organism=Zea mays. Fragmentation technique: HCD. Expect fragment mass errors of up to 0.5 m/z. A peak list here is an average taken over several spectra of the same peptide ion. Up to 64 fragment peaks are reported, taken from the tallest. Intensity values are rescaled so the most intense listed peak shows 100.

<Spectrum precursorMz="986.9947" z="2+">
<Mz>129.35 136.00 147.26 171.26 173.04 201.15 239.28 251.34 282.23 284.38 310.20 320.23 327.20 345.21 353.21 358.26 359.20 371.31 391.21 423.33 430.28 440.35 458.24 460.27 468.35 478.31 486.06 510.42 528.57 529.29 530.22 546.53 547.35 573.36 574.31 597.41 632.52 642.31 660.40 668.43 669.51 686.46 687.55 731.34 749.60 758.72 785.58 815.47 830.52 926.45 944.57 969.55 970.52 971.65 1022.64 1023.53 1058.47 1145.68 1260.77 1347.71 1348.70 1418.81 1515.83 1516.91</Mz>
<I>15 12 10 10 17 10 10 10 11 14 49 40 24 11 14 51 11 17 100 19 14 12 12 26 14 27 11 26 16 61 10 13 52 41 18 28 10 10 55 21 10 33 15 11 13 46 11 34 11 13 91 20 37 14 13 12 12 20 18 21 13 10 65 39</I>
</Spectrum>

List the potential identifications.
GLISSPASDSSDAVISQPNK
Conf.: 0.99

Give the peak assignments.
147.26 (y1) | 358.26 (y3) | 573.36 (y5) | 686.46 (y6) | 785.58 (y7) | 1058.47 (y10) | 1145.68 (y11) | 1260.77 (y12) | 1347.71 (y13) | 1418.81 (y14) | 1515.83 (y15) | 758.72 (y15^2+) | 171.26 (b2) | 284.38 (b3) | 371.31 (b4) | 458.24 (b5) | 468.35 (y4-H2O) | 668.43 (y6-H2O) | 749.60 (y15-H2O^2+) | 353.21 (b4-H2O) | 440.35 (b5-H2O) | 430.28 (a5) | 359.20 (y3 M+1) | 574.31 (y5 M+1) | 669.51 (y6-H2O M+1) | 687.55 (y6 M+1) | 1348.70 (y13 M+1) | 1516.91 (y15 M+1)